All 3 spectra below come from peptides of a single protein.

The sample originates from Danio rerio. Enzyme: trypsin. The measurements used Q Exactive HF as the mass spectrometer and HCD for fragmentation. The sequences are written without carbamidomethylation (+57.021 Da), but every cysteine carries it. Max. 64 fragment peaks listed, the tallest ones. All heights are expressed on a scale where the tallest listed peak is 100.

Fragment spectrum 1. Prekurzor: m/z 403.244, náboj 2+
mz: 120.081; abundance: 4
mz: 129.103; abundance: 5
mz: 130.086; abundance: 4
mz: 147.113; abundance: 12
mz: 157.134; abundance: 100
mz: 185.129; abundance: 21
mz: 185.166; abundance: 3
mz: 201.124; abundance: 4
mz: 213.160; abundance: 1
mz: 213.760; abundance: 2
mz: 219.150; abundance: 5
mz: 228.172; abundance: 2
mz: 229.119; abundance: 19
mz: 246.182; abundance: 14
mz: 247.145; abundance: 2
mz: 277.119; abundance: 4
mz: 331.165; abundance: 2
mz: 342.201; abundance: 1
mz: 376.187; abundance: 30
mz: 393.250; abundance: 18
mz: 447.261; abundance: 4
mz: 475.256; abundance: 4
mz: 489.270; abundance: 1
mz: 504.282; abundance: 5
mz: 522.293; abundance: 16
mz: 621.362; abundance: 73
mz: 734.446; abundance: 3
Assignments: {"147.113": "y(1)", "246.182": "y(2)", "393.250": "y(3)", "522.293": "y(4)", "621.362": "y(5)", "734.446": "y(6)", "185.129": "b(2)", "129.103": "y(1)-H2O", "130.086": "y(1)-NH3", "228.172": "y(2)-H2O", "504.282": "y(4)-H2O", "157.134": "a(2)", "185.166": "int(IV-CO)", "201.124": "int(VE-CO)", "213.160": "int(IV)", "219.150": "int(FV-CO)", "229.119": "int(VE)", "247.145": "int(FV)", "277.119": "int(EF)", "342.201": "int(IVE)", "376.187": "int(VEF)", "475.256": "int(VEFV)", "489.270": "int(IVEF)", "120.081": "immonium F"}
Top candidate: AIVEFVK (prob. 99%)

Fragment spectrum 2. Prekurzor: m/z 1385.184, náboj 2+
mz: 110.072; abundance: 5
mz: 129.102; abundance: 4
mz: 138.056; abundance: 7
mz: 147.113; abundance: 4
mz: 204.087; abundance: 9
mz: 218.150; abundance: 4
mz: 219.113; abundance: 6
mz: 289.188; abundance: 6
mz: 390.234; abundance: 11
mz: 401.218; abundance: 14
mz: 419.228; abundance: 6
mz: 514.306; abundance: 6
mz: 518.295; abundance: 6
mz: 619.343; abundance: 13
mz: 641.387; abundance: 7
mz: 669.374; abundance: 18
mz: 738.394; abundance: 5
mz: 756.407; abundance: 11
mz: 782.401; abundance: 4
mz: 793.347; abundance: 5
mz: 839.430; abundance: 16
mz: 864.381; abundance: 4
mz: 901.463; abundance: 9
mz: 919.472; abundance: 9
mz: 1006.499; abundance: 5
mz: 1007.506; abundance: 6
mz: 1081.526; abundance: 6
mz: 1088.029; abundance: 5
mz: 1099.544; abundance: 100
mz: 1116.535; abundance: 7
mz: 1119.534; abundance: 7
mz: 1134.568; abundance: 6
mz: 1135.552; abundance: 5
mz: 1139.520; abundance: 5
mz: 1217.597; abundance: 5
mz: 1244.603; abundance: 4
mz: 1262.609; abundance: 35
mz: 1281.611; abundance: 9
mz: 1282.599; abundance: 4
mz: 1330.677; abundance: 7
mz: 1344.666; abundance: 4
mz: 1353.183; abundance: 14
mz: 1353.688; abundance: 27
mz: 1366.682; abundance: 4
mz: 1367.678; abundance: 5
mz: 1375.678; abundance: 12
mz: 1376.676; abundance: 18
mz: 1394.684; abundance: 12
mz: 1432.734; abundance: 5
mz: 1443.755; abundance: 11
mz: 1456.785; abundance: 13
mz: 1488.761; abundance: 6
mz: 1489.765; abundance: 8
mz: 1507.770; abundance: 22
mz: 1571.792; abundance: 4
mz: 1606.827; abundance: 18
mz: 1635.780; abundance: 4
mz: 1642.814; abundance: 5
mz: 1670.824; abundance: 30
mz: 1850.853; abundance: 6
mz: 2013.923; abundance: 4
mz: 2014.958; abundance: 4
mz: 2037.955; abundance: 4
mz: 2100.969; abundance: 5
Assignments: {"147.113": "y(1)", "218.150": "y(2)", "289.188": "y(3)", "390.234": "y(4)", "518.295": "y(5)", "619.343": "y(6)", "782.401": "y(7)", "839.430": "y(8)", "1099.544": "y(10)", "1262.609": "y(11)", "1375.678": "y(12)", "1488.761": "y(13)", "2100.969": "y(18)", "1119.534": "y(19)(2+)", "219.113": "b(2)", "419.228": "b(4)", "669.374": "b(6)", "756.407": "b(7)", "919.472": "b(8)", "1006.499": "b(9)", "1134.568": "b(10)", "1281.611": "b(11)", "1394.684": "b(12)", "1507.770": "b(13)", "1670.824": "b(14)", "129.102": "y(1)-H2O", "1081.526": "y(10)-H2O", "1244.603": "y(11)-H2O", "401.218": "b(4)-H2O", "514.306": "b(5)-H2O", "738.394": "b(7)-H2O", "901.463": "b(8)-H2O", "1116.535": "b(10)-H2O", "1217.597": "b(11)-CH4SO", "1330.677": "b(12)-CH4SO", "1489.765": "b(13)-H2O", "1606.827": "b(14)-CH4SO", "1366.682": "a(12)", "1353.183": "prec-CH4SO(2+)", "1376.676": "prec-NH3(2+)", "110.072": "immonium H", "1007.506": "b(9) M+1", "1353.688": "prec-CH4SO(2+) M+1", "1367.678": "a(12) M+1"}
Top candidate: AFLSIHSYSQM[Oxidation]LLYPYGYTQTAAK (prob. 99%)

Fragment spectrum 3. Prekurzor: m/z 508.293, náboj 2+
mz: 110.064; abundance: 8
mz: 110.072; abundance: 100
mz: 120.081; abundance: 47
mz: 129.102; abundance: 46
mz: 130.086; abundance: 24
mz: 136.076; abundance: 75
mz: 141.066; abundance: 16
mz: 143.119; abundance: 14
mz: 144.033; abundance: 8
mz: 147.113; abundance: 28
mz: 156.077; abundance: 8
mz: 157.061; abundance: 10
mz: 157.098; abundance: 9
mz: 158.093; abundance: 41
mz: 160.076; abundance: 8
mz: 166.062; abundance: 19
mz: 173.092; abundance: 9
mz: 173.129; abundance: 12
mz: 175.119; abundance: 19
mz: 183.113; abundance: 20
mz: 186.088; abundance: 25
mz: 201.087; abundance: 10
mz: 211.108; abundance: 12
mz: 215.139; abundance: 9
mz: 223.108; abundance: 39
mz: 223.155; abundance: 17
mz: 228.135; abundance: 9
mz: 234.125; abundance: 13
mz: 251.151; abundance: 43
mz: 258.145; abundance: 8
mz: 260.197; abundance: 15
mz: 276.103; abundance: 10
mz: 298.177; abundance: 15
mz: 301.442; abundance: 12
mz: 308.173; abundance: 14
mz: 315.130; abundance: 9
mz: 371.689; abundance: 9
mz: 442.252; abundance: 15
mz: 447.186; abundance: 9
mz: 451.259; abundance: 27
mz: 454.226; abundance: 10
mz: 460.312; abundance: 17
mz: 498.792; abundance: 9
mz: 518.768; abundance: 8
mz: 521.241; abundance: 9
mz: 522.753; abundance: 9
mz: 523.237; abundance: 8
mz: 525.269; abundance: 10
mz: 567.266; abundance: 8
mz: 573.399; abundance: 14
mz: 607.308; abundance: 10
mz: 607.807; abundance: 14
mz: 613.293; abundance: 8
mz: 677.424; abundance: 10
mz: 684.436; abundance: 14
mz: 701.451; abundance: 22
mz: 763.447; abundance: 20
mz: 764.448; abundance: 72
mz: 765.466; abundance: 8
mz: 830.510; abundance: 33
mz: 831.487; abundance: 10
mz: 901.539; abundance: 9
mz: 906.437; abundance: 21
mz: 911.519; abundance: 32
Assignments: {"147.113": "y(1)", "260.197": "y(2)", "460.312": "y(4)", "573.399": "y(5)", "701.451": "y(6)", "901.539": "y(8)", "186.088": "b(2)", "315.130": "b(3)", "129.102": "y(1)-H2O", "130.086": "y(1)-NH3", "684.436": "y(6)-NH3", "158.093": "a(2)"}
Top candidate: NAEQISLLK (prob. 99%)

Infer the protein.
Carboxypeptidase A1 (cpa1, Q4VBJ2).

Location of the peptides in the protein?
NAEQISLLK (32-40), AIVEFVK (287-293), AFLSIHSYSQMLLYPYGYTQTAAK (300-323).

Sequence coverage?
10% (40 of 418 residues).